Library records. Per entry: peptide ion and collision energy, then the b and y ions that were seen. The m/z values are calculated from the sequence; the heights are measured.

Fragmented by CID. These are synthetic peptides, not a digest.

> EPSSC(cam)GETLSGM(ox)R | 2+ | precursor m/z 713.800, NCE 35
227.103	1	b2
322.154	2	y2
379.176	39	y3
401.167	1	b4
405.195	1	y7++
466.208	100	y4
513.721	10	y9++
557.237	16	y10++
561.197	3	b5
579.292	36	y5
600.753	18	y11++
618.219	1	b6
649.279	7	y12++
680.340	66	y6
747.261	4	b7
809.382	11	y7
848.309	6	b8
866.404	56	y8
961.393	4	b9
1026.434	17	y9
1048.425	1	b10
1113.466	4	y10
1200.498	3	y11
1297.551	2	y12

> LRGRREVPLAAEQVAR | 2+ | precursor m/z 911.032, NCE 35
270.192	2	b2
327.214	1	b3
345.224	1	y3
429.246	1	y8++
473.283	23	y4
477.772	1	y9++
483.315	11	b4
527.306	1	y10++
539.336	1	b9++
574.854	1	b10++
602.326	3	y5
610.373	5	b11++
639.416	100	b5
669.878	5	y12++
673.363	3	y6
674.894	14	b12++
738.923	6	b13++
744.400	5	y7
747.929	13	y13++
768.459	7	b6
776.439	40	y14++
788.458	10	b14++
854.490	4	y15++
857.484	3	y8
867.527	6	b7
954.537	16	y9
964.580	1	b8
1053.605	31	y10
1077.664	1	b9
1148.701	2	b10
1182.648	49	y11
1219.738	7	b11
1338.749	16	y12
1348.781	17	b12
1476.839	1	b13
1494.850	1	y13
1551.871	2	y14
1575.908	1	b14
1646.945	3	b15

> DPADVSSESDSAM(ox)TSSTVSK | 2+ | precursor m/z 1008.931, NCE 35
284.124	5	b3
333.213	6	y3
399.151	30	b4
434.261	12	y4
498.219	63	b5
521.293	24	y5
565.256	2	y11++
585.251	29	b6
608.325	38	y6
672.284	10	b7
673.293	6	y13++
709.373	52	y7
801.326	51	b8
809.859	8	y16++
856.408	49	y8
867.373	6	y17++
888.358	28	b9
902.891	25	y18++
927.445	40	y9
951.418	38	y19++
1014.477	8	y10
1090.417	22	b11
1129.504	46	y11
1161.454	21	b12
1216.536	100	y12
1308.490	23	b13
1345.579	36	y13
1409.537	12	b14
1432.611	59	y14
1496.569	11	b15
1519.643	83	y15
1583.601	10	b16
1618.711	23	y16
1684.649	5	b17
1733.738	6	y17
1783.717	21	b18
1804.775	2	y18
1870.750	4	b19

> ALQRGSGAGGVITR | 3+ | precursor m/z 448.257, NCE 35
175.119	3	y1
185.128	8	b2
195.129	2	y3++
235.148	1	b4++
244.663	6	y4++
263.658	1	b5++
273.174	4	y5++
276.167	15	y2
301.685	12	y6++
307.174	4	b6++
313.187	2	b3
335.685	3	b7++
337.203	3	y7++
365.714	2	y8++
371.204	22	b8++
389.251	100	y3
399.714	17	b9++
409.230	1	y9++
428.225	20	b10++
437.741	2	y10++
469.288	27	b4
477.759	66	b11++
488.319	13	y4
515.791	9	y11++
526.310	3	b5
534.301	9	b12++
545.341	21	y5
579.821	78	y12++
584.825	4	b13++
602.362	39	y6
613.342	5	b6
636.363	2	y13++
670.363	5	b7
673.399	2	y7
730.421	3	y8
741.400	14	b8
798.422	5	b9
855.443	11	b10
874.474	1	y10
954.512	3	b11

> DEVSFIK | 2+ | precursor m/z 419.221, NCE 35
147.113	4	y1
245.077	57	b2
260.197	2	y2
297.186	1	y5++
344.145	13	b3
361.708	1	y6++
407.265	4	y3
431.177	1	b4
494.297	41	y4
578.246	1	b5
593.366	100	y5
691.330	4	b6
722.408	1	y6

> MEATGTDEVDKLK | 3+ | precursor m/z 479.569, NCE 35
147.113	1	y1
194.650	2	y3++
252.163	1	y4++
260.197	1	y2
261.090	18	b2
301.697	2	y5++
332.127	3	b3
366.219	3	y6++
388.292	3	y3
423.732	2	y7++
433.175	2	b4
474.256	1	y8++
490.197	1	b5
502.767	5	y9++
503.319	7	y4
553.290	19	y10++
588.809	100	y11++
589.256	67	b11++
591.244	2	b6
602.387	3	y5
645.798	6	b12++
653.330	87	y12++
706.271	1	b7
731.430	2	y6
835.314	1	b8
846.457	1	y7
934.382	1	b9
947.504	1	y8
1004.526	1	y9
1049.409	1	b10
1105.573	1	y10
1177.504	1	b11

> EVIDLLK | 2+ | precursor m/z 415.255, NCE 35
147.113	21	y1
229.118	5	b2
260.197	46	y2
301.200	21	y5++
342.202	1	b3
350.734	1	y6++
373.281	28	y3
457.229	1	b4
488.308	100	y4
570.313	1	b5
601.392	36	y5
683.397	1	b6
700.460	1	y6

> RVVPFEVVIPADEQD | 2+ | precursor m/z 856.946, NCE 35
256.177	1	b2
262.103	1	y2
355.245	2	b3
391.146	1	y3
414.242	1	b7++
452.298	1	b4
463.777	1	b8++
506.173	1	y4
520.319	1	b9++
568.845	1	b10++
577.210	1	y5
599.366	1	b5
604.364	1	b11++
661.877	1	b12++
674.263	93	y6
726.398	1	b13++
728.409	2	b6
787.347	14	y7
790.428	2	b14++
827.477	5	b7
886.415	2	y8
926.546	15	b8
985.484	1	y9
1039.630	100	b9
1114.526	1	y10
1136.683	1	b10
1207.720	1	b11
1261.595	1	y11
1322.747	1	b12
1358.647	4	y12
1451.789	1	b13
1457.716	1	y13

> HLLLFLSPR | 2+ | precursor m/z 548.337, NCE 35
175.119	2	y1
239.163	1	b4++
251.150	50	b2
272.172	4	y2
310.182	1	y5++
359.204	11	y3
364.234	13	b3
366.724	1	y6++
369.239	1	b6++
412.755	5	b7++
423.266	1	y7++
461.281	1	b8++
472.288	10	y4
477.318	13	b4
479.808	1	y8++
619.356	26	y5
624.387	7	b5
732.440	39	y6
737.471	9	b6
824.503	5	b7
845.524	100	y7
921.556	1	b8
958.608	13	y8

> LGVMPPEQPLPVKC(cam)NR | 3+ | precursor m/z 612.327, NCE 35
175.119	1	y1
225.100	2	y3++
270.181	7	b3
289.147	1	y4++
289.162	1	y2
338.682	1	y5++
387.208	1	y6++
401.222	7	b4
443.750	1	y7++
449.193	1	y3
498.274	1	b5
577.287	1	y4
595.327	2	b6
620.827	1	y10++
669.353	4	y11++
676.356	1	y5
693.894	1	b13++
717.880	100	y12++
724.370	1	b7
773.409	1	y6
783.400	19	y13++
830.931	1	b15++
832.934	3	y14++
852.428	1	b8
861.445	5	y15++
886.493	1	y7
949.481	1	b9
983.545	1	y8
1062.565	1	b10
1111.604	1	y9
1240.647	1	y10
1434.752	1	y12